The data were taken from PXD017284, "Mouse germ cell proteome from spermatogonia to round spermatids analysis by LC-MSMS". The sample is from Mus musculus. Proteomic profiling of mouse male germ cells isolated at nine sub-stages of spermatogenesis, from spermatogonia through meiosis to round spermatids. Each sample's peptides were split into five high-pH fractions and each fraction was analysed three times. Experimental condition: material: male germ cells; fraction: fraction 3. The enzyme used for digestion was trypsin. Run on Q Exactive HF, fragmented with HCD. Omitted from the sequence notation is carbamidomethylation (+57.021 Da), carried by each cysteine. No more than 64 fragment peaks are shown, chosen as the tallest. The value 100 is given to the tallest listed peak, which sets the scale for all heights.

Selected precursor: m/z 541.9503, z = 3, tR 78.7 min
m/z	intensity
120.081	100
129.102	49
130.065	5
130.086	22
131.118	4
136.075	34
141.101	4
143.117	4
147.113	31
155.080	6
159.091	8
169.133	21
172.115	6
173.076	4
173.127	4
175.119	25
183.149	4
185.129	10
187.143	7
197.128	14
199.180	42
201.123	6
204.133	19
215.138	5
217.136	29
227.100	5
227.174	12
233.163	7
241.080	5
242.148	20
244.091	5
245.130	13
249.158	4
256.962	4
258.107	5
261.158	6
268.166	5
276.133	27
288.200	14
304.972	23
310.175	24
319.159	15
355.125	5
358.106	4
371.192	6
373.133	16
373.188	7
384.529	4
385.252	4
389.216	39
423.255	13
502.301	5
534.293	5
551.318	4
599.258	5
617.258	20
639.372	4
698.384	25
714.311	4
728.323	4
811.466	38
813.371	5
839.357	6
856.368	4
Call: MLQEDPVLFQLYK (confident)
Formula: C76H118N16O21S | Backbone bonds with an ion: 10 of 12 | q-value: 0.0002 | Organism: Mus musculus | Observed mass: 1622.829 Da
Marked peaks: 120.08 F immonium, 129.10 y1-H2O, 130.09 y1-NH3, 136.08 Y immonium, 147.11 y1, 169.13 internal PV-CO, 197.13 internal PV, 217.14 a2, 233.16 internal LF-CO, 242.15 internal LQ, 245.13 b2, 258.11 internal QE, 261.16 internal LF, 276.13 internal FQ, 310.18 y2, 355.13 internal QED-H2O, 371.19 internal LQE, 373.13 internal QED, 373.19 b3, 389.22 internal LFQ, 423.26 y3, 502.30 internal LFQL, 534.29 y4-NH3, 551.32 y4, 617.26 b5, 698.38 y5, 714.31 b6, 811.47 y6, 813.37 b7